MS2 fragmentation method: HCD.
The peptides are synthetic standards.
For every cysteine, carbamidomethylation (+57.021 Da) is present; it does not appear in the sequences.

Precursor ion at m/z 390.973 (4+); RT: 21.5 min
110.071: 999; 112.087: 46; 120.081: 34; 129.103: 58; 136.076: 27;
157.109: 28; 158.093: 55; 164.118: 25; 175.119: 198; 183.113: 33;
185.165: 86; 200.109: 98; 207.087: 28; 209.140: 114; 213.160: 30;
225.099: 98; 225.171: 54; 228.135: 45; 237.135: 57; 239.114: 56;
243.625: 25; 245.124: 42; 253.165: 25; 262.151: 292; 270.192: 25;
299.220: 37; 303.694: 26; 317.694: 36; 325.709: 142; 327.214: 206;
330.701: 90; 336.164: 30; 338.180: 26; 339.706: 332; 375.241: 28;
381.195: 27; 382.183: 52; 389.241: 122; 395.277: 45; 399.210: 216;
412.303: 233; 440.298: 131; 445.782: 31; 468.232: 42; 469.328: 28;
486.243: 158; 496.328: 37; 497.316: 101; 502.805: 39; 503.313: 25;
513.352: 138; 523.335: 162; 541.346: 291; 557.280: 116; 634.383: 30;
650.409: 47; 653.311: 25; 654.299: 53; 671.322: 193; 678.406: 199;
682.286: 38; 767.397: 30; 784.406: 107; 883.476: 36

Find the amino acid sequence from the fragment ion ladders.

In neutral form, the 4+ precursor at m/z 390.973 has a mass of 1559.863 Da.

Reading the y ions from the C-terminus, with water plus a proton (19.018) as the start:
y1 175.119: +156.101 = R
y2 262.151: +87.032 = S
y3 399.210: +137.059 = H
y4 486.243: +87.033 = S
y5 557.280: +71.037 = A
y6 671.322: +114.042 = N
y7 784.406: +113.084 = L/I
y8 883.476: +99.070 = V
From the final y ion to the full peptide (MH+): 677.39 = an unread stretch

The b series goes from the N-terminus, and its starting value is a proton (1.007):
b2 270.192: +269.185 = a gap (could be L/I + R, in either order)
b3 327.214: +57.022 = G
b4 440.298: +113.084 = L/I
b5 541.346: +101.048 = T
b6 678.406: +137.060 = H

That gives {269.185}GLTHVLNASHSR; these steps do not settle the rest. Mass does not tell L from I, so L stands for either.

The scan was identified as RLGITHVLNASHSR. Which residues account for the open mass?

- RL: calculated 269.185, observed 269.185
The whole peptide comes to 1559.864 Da, against 1559.863 measured.

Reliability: 99%
Fragment ions:
| m/z | ion |
|---|---|
| 110.071 | H immonium |
| 112.087 | R-17 immonium |
| 157.109 | y1-18 |
| 158.093 | y1-17 |
| 175.119 | y1 |
| 185.165 | VL-28 internal |
| 200.109 | y3(2+) |
| 207.087 | SH-18 internal |
| 209.140 | HV-28 internal |
| 213.160 | VL internal |
| 225.099 | SH internal |
| 228.135 | LN internal |
| 237.135 | HV internal |
| 239.114 | TH internal |
| 243.625 | y4(2+) |
| 245.124 | y2-17 |
| 253.165 | b2-17 |
| 262.151 | y2 |
| 270.192 | b2 |
| 299.220 | a3 |
| 327.214 | b3 |
| 330.701 | b6-18(2+) |
| 336.164 | y6(2+) |
| 338.180 | THV internal |
| 339.706 | b6(2+) |
| 381.195 | y3-18 |
| 382.183 | y3-17 |
| 389.241 | b7(2+) |
| 399.210 | y3 |
| 412.303 | a4 |
| 440.298 | b4 |
| 445.782 | b8(2+) |
| 468.232 | y4-18 |
| 486.243 | y4 |
| 502.805 | b9(2+) |
| 513.352 | a5 |
| 523.335 | b5-18 |
| 541.346 | b5 |
| 557.280 | y5 |
| 650.409 | a6 |
| 653.311 | y6-18 |
| 654.299 | y6-17 |
| 671.322 | y6 |
| 678.406 | b6 |
| 784.406 | y7 |
| 883.476 | y8 |